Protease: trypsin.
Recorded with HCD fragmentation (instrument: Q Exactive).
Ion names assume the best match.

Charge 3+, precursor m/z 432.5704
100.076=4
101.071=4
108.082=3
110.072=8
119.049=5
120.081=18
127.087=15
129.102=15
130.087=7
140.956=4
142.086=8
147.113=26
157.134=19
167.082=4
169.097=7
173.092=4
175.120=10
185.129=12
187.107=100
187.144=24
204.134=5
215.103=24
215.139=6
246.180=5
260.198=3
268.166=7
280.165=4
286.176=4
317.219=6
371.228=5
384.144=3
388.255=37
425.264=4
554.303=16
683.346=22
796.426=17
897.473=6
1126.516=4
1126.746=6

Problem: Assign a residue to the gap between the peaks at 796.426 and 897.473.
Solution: Difference 101.047, in line with threonine (T) (residue mass 101.048).

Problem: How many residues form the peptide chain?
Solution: The peptide is 11 residues long.

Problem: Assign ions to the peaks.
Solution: y1 +R (175.12); y3 +HL (425.26); y4 +E (554.30); y5 +E (683.35); y6 +I (796.43); y7 +T (897.47); b2 +DV (215.10); a2 (187.11); internal LA-CO (157.13); internal AT (173.09); internal LA (185.13); internal TI-CO (187.14); internal TI (215.14); internal LAT-H2O (268.17); internal LAT (286.18); Imm-H (110.07)

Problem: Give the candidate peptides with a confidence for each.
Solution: DVLATIEEHLR [99%]

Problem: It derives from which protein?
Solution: Aquaporin-3 (AQP3, H0YTV5), residues 6 to 16.